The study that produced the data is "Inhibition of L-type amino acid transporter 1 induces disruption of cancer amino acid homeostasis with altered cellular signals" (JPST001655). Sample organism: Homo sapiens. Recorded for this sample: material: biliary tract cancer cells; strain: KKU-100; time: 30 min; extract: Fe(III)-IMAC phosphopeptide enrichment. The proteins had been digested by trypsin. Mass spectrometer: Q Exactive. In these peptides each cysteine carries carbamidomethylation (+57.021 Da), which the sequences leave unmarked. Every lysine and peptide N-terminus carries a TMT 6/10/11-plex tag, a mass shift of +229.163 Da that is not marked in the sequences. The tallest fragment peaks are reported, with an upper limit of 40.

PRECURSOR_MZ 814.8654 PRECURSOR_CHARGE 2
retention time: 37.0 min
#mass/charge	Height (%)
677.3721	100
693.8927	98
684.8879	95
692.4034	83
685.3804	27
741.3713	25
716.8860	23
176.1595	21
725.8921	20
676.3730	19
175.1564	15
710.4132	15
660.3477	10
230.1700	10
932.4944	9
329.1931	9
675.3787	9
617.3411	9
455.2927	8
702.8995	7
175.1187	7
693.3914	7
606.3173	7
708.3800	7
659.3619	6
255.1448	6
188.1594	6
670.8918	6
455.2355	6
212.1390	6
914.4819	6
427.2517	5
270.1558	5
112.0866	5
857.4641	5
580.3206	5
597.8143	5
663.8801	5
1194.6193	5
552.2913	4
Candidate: S(+79.97)RGPT(+79.97)PPAM(+15.99)GPR
Confidence: 90%
Error: +1.0 ppm
Matched intensity: 24%
Bond coverage: 3 of 11
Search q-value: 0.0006
Source protein: MAP7 domain-containing protein 1 (MAP7D1, Q3KQU3)
Protein positions: 93-104
Protein's organism: Homo sapiens
Precursor neutral mass: 1627.716 Da
Matched peaks: 112.0866 (imm R-NH3), 175.1187 (y1), 230.1700 (tag ion), 255.1448 (y2-NH3), 329.1931 (y3), 455.2927 (b2-H3PO4), 580.3206 (y6-CH4SO), 677.3721 (y7-CH4SO), 741.3713 (y7)